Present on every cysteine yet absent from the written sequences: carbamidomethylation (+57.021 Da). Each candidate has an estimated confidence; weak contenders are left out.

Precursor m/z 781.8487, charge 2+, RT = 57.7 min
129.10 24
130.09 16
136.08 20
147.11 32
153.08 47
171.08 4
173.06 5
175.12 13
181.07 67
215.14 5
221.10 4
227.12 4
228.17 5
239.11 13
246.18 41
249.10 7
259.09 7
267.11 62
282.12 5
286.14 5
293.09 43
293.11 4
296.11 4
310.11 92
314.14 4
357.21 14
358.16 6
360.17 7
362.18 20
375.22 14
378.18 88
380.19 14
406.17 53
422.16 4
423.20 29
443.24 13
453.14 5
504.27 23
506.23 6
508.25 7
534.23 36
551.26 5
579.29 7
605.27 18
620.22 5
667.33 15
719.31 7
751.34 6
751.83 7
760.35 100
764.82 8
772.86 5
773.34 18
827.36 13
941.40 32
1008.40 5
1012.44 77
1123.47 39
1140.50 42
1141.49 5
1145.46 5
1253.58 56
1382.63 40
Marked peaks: 129.10 y1-H2O | 130.09 y1-NH3 | 136.08 immonium Y | 147.11 y1 | 153.08 a1 | 181.07 b1 | 228.17 y2-H2O | 246.18 y2 | 259.09 internal-EE | 282.12 a2 | 293.11 internal-YE | 310.11 b2 | 314.14 internal-QAN | 357.21 y3-H2O | 358.16 internal-EEV | 375.22 y3 | 422.16 internal-YEE | 423.20 b3 | 453.14 internal-CYE | 504.27 y4 | 534.23 b4-NH3 | 551.26 b4 | 605.27 b5-NH3 | 667.33 y5 | 719.31 b6-NH3 | 773.34 precursor-NH3²⁺ | 827.36 y6 | 941.40 y7 | 1012.44 y8 | 1123.47 y9-NH3 | 1140.50 y9 | 1253.58 y10 | 1382.63 y11
Likeliest peptide: [+43.0058]-HELQANCYEEVK
How sure: fairly high
Modified residues: carbamylation on the N-terminus
Molecular formula: C65H99N19O24S
Calculated monoisotopic mass: 1561.6831 Da
Precursor mass error: -0.2 ppm
Matched intensity: 62%
Backbone bonds with an ion: 11 of 11
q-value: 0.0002
From protein: Cofilin-1 (CFL1, P23528)
Taxon: Homo sapiens
Neutral mass: 1561.683 Da
Order taken from the database: none

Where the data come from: The sample comes from Homo sapiens. Conditions of this sample: strain: LX-2; material: hepatic stellate cells (live-cell labeling); comparison: 10 µM DP-PT probe versus no-probe control. Peptides were generated by digestion with trypsin. Recorded with HCD fragmentation (instrument: Q Exactive).